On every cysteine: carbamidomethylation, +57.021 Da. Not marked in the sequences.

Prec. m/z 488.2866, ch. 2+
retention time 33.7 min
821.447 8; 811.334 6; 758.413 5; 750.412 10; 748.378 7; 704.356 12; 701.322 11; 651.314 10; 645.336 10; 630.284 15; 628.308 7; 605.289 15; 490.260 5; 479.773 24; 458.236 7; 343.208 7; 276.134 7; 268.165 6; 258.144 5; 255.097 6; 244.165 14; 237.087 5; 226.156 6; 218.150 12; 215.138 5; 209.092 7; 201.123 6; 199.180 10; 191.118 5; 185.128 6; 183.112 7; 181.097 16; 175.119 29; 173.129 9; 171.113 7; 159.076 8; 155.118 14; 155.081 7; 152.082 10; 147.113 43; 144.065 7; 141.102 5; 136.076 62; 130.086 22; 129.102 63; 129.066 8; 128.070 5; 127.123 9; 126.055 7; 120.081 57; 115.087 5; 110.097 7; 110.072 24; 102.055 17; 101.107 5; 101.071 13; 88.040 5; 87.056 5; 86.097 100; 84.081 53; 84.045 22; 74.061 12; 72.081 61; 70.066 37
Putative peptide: [+26.0157]-KAYGQALAK, probability 0.80
Neutral mass: 974.559 Da
Peak labels: 86.097 [imm. L/I], 129.102 [y1-18], 136.076 [imm. Y], 84.081 [imm. K-17], 147.113 [y1], 479.773 [precursor-17^2], 84.045 [imm. Q-17], 130.086 [y1-17], 155.118 [b1], 101.071 [imm. Q], 218.150 [y2], 750.412 [y7], 645.336 [b6], 127.123 [a1], 821.447 [y8], 628.308 [b6-17], 201.123 [y2-17], 226.156 [b2], 758.413 [b7], 101.107 [imm. K]

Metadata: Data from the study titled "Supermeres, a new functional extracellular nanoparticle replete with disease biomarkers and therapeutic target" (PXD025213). The sample is from Homo sapiens. The proteins had been digested by trypsin. Instrument used: Q Exactive Plus. Fragmentation used: HCD.